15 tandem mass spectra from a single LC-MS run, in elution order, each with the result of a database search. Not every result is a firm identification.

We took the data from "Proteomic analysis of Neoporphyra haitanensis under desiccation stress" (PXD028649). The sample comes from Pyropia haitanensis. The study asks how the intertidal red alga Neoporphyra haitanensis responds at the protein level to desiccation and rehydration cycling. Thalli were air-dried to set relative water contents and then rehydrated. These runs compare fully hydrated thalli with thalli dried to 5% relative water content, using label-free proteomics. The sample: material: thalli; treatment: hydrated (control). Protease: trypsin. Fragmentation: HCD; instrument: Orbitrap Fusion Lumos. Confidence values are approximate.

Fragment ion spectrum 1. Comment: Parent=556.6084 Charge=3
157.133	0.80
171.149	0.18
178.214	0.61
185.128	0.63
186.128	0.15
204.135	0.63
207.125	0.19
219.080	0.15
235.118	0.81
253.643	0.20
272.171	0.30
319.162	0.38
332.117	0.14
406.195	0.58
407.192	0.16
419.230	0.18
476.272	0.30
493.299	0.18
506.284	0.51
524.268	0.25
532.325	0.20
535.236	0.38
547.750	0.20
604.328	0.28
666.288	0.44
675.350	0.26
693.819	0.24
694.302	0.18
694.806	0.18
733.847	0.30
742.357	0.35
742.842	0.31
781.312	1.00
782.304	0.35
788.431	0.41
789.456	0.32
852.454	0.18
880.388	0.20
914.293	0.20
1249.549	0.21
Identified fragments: 157.13 [a2] | 185.13 [b2] | 204.14 [y2] | 207.13 [int PH-CO] | 235.12 [int PH] | 319.16 [y3] | 406.20 [y4] | 532.33 [b5] | 535.24 [y5] | 666.29 [y6] | 693.82 [y12(2+)] | 733.85 [y13-NH3(2+)] | 742.36 [y13(2+)] | 781.31 [y7] | 788.43 [b7] | 880.39 [y8] | 1249.55 [y11]
Match: LAPHIQQVDMESN(+0.98)GK
Posterior probability: 0.99
Other contenders: nothing close

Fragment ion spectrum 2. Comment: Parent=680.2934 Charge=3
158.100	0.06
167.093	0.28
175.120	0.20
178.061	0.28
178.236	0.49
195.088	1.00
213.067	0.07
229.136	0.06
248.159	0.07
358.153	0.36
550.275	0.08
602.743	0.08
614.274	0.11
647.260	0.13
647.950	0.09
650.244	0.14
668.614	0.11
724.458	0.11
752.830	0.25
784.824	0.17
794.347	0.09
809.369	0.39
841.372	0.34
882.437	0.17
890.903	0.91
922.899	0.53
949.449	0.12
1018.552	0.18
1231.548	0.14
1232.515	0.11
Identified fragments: none
Match: unassigned

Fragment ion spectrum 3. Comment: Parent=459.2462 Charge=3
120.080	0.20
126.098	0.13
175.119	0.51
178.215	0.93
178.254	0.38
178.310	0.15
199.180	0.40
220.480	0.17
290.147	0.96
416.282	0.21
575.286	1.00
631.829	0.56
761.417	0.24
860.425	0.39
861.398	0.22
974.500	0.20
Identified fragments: 175.12 [y1] | 199.18 [a2] | 290.15 [y2] | 575.29 [y10(2+)] | 631.83 [y11(2+)] | 761.42 [b7]
Match: IINVIGEPIDDR, carrying a sodium ion in place of a proton (+21.982 Da) at an undetermined site
Posterior probability: 0.40
Other contenders: none of these (0.60)

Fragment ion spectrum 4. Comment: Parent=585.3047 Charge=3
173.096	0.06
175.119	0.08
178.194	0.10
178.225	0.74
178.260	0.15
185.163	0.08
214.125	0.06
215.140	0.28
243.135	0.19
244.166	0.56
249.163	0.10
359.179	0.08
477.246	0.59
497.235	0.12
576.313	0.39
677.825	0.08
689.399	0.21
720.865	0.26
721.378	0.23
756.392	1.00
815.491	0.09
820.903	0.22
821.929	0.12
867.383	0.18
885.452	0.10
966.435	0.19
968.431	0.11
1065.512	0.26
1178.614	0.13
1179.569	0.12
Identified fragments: 173.10 [y3-H2O(2+)] | 175.12 [y1] | 215.14 [a2] | 243.14 [b2] | 477.25 [y5] | 576.31 [y6] | 689.40 [y7] | 720.87 [y14(2+)] | 756.39 [y15(2+)] | 820.90 [y16(2+)] | 867.38 [b8] | 966.44 [b9] | 1065.51 [b10] | 1178.61 [b11]
Match: LEASSIDEVVLVGGSTR with a sodium ion in place of a proton (+21.982 Da); the site is not settled
Posterior probability: 0.90
Other contenders: nothing close

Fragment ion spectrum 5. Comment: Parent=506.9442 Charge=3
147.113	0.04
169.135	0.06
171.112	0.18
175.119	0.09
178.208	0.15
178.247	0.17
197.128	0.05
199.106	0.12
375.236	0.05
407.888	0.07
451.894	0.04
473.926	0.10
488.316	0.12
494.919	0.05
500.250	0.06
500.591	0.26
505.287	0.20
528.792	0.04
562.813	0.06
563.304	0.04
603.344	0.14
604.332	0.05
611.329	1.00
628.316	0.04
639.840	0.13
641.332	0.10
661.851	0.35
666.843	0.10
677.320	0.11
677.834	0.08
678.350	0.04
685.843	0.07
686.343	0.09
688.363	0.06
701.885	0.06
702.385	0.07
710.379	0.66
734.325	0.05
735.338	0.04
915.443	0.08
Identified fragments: 169.14 [a2] | 171.11 [int PT-CO] | 175.12 [y1] | 197.13 [b2] | 199.11 [int PT] | 375.24 [y3] | 407.89 [y11(3+)] | 488.32 [y4] | 505.29 [y9(2+)] | 611.33 [y11(2+)] | 661.85 [y12(2+)] | 678.35 [b7-H2O] | 710.38 [y13(2+)]
Match: VPTPDVSVVDLTVR plus a sodium ion in place of a proton (+21.982 Da), site not determined
Posterior probability: 0.90
Other contenders: nothing close

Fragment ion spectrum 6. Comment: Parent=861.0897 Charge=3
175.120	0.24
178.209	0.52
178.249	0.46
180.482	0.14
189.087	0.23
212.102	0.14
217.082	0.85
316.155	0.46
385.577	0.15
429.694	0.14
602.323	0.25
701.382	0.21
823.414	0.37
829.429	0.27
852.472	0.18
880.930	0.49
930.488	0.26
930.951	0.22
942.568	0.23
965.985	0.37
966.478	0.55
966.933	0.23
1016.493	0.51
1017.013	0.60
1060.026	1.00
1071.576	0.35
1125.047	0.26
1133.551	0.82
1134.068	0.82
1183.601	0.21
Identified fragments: 175.12 [y1] | 189.09 [a2] | 212.10 [int PN] | 217.08 [b2] | 316.16 [b3] | 602.32 [y5] | 701.38 [y6] | 823.41 [y14(2+)] | 880.93 [y15(2+)] | 965.99 [y17(2+)] | 966.48 [y17(2+) iso1] | 1016.49 [y18(2+)] | 1060.03 [y19(2+)] | 1125.05 [y20-NH3(2+)] | 1133.55 [y20(2+)]
Match: SEVFSTAVDNQPNVEIQVLQGER + a sodium ion in place of a proton (+21.982 Da) (site open)
Posterior probability: 0.40
Other contenders: none of these (0.60)

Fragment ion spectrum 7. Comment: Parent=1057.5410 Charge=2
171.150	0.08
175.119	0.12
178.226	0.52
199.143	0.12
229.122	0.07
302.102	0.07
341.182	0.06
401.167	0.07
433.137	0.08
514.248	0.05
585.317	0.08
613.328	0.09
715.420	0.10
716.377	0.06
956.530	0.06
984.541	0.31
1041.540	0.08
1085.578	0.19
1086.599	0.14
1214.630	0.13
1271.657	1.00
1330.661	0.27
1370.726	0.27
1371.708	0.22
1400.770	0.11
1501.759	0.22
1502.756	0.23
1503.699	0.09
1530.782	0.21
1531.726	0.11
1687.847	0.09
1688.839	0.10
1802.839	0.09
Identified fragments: none
Match: not identified

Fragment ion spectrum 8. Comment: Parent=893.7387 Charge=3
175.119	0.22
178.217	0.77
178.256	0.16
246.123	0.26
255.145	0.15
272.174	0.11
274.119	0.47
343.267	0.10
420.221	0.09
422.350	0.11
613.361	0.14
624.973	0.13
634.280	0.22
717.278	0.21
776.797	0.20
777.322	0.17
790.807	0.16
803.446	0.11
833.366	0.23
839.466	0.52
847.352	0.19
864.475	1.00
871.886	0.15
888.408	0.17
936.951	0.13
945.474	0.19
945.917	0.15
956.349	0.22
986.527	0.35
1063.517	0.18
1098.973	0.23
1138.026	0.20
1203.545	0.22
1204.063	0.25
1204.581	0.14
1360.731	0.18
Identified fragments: 175.12 [y1] | 246.12 [a2] | 255.15 [y2-NH3] | 272.17 [y2] | 274.12 [b2] | 613.36 [y5] | 717.28 [b12(2+)] | 790.81 [b13(2+)] | 839.47 [y7] | 847.35 [b14(2+)] | 986.53 [y8] | 1138.03 [y19(2+)] | 1203.55 [y20(2+)] | 1360.73 [y11]
Match: SWMAAQDQPHENFIFPEEVLPR plus a calcium ion in place of two protons (+37.947 Da), site not determined
Posterior probability: 0.40
Other contenders: none of these (0.60)

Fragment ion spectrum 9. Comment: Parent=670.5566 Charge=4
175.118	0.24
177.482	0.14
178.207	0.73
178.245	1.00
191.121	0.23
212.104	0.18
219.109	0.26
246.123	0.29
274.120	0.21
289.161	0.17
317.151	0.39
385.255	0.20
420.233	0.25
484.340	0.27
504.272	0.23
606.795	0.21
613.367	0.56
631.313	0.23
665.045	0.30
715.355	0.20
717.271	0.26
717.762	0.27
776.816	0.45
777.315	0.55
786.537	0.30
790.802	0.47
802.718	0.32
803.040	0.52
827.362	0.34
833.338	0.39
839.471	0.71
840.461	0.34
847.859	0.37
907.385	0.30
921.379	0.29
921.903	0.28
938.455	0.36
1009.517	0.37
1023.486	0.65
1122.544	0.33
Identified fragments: 175.12 [y1] | 246.12 [a2] | 274.12 [b2] | 385.26 [y3] | 420.23 [y7(2+)] | 613.37 [y5] | 717.27 [b12(2+)] | 790.80 [b13(2+)] | 802.72 [y20(3+)] | 839.47 [y7]
Match: SWMAAQDQPHENFIFPEEVLPR with a potassium ion in place of a proton (+37.956 Da) (unlocalised)
Posterior probability: 0.40
Other contenders: none of these (0.60)

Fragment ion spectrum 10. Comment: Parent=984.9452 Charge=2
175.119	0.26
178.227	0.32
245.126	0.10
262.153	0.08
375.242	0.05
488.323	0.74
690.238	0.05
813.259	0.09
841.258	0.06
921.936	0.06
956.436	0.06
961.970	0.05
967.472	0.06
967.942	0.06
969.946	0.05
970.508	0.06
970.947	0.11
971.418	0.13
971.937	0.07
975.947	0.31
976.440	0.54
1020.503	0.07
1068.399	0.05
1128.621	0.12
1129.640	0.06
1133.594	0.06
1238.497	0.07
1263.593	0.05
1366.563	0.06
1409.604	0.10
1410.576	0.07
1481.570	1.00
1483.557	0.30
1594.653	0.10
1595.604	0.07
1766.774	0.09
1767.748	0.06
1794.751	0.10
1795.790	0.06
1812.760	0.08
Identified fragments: none
Match: no peptide assigned

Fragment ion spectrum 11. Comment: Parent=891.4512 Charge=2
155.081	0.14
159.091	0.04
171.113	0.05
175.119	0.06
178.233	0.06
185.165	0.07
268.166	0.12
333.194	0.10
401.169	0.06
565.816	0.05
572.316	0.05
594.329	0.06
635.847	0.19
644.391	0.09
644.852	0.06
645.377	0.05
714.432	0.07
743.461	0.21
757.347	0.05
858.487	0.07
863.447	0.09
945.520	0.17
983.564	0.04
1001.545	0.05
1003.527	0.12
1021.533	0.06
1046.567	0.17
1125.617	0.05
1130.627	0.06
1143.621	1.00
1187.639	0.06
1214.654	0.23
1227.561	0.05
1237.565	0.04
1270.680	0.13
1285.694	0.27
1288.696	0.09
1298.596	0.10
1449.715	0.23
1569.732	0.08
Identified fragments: 159.09 [W immonium] | 185.17 [a2] | 333.19 [y2] | 1227.56 [y10] | 1298.60 [y11] | 1449.72 [b14]
Match: VLGTLALLDEGETDWK with a sodium ion in place of a proton (+21.982 Da) (unlocalised)
Posterior probability: 0.40
Other contenders: none of these (0.60)

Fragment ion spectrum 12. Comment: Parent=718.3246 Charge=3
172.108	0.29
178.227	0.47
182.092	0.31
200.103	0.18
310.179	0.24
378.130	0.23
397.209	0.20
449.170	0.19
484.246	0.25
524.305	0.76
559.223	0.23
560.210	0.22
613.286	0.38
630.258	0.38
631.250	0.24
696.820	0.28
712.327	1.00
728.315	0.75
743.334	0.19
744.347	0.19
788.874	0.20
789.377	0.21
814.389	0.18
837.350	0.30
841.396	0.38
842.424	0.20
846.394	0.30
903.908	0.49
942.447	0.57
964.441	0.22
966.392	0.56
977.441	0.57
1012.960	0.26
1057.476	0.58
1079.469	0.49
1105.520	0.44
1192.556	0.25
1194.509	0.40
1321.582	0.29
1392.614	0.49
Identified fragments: 172.11 [a2] | 182.09 [b2-H2O] | 200.10 [b2] | 310.18 [y2] | 378.13 [int FDD] | 397.21 [y3] | 449.17 [int AFDD] | 484.25 [y4] | 559.22 [b5-H2O] | 560.21 [b5-NH3] | 613.29 [y5] | 630.26 [b6-H2O] | 631.25 [b6-NH3] | 696.82 [y12(2+)] | 712.33 [precursor-H2O(3+)] | 728.32 [y6] | 743.33 [b7-H2O] | 744.35 [y13-H2O(2+)] | 788.87 [y14(2+)] | 789.38 [y14(2+) iso1] | 814.39 [b8-H2O] | 841.40 [y7] | 846.39 [y15(2+)] | 903.91 [y16(2+)] | 942.45 [y8] | 966.39 [b9-NH3] | 977.44 [y17(2+)] | 1012.96 [y18(2+)] | 1057.48 [y9] | 1079.47 [b10-NH3] | 1194.51 [b11-NH3] | 1321.58 [y11] | 1392.61 [y12]
Match: QAFDDAIAELDTLDESSYK plus a sodium ion in place of a proton (+21.982 Da), site not determined
Posterior probability: 0.90
Other contenders: nothing close

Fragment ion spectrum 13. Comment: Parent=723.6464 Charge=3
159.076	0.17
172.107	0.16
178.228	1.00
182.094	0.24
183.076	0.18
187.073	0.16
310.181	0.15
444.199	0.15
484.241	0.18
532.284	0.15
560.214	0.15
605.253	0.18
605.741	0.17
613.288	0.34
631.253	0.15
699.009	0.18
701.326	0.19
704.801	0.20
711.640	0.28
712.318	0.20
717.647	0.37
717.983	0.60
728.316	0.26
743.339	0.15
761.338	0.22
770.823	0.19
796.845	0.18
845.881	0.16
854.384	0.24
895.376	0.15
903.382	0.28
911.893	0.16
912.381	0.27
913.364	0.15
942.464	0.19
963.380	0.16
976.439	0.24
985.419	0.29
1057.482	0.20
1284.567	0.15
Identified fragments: 172.11 [a2] | 182.09 [b2-H2O] | 183.08 [b2-NH3] | 187.07 [int DA] | 310.18 [y2] | 444.20 [b4-H2O] | 484.24 [y4] | 560.21 [b5-NH3] | 613.29 [y5] | 631.25 [b6-NH3] | 704.80 [y12(2+)] | 717.65 [precursor-H2O(3+)] | 717.98 [precursor-NH3(3+)] | 728.32 [y6] | 743.34 [b7-H2O] | 761.34 [b7] | 796.85 [y14(2+)] | 854.38 [y15(2+)] | 903.38 [y16-NH3(2+)] | 911.89 [y16(2+)] | 942.46 [y8] | 985.42 [y17(2+)] | 1057.48 [y9]
Match: QAFDDAIAELDTLDESSYK, carrying a calcium ion in place of two protons (+37.947 Da) at an undetermined site
Posterior probability: 0.90
Other contenders: nothing close

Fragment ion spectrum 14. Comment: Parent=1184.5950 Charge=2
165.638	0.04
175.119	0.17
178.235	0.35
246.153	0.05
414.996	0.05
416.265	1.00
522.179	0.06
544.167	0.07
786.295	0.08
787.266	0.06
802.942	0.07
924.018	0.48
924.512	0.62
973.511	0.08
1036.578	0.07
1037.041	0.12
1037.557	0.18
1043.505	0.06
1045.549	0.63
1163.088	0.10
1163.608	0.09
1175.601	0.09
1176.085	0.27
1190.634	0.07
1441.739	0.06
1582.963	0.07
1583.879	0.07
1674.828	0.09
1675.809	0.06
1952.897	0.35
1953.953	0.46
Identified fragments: none
Match: no confident match

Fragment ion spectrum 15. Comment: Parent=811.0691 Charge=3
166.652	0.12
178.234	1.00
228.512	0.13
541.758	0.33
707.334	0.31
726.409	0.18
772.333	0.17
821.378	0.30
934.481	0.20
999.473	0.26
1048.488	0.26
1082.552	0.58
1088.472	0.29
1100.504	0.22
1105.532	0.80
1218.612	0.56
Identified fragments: 541.76 [b10-H2O(2+)] | 707.33 [y5] | 772.33 [b7] | 821.38 [y6] | 934.48 [y7] | 999.47 [b9] | 1048.49 [y8] | 1100.50 [b10] | 1105.53 [y9] | 1218.61 [y10]
Match: FVSHN(+0.98)GEINTLLGNLNWMQSR
Posterior probability: 0.80
Other contenders: none of these (0.20)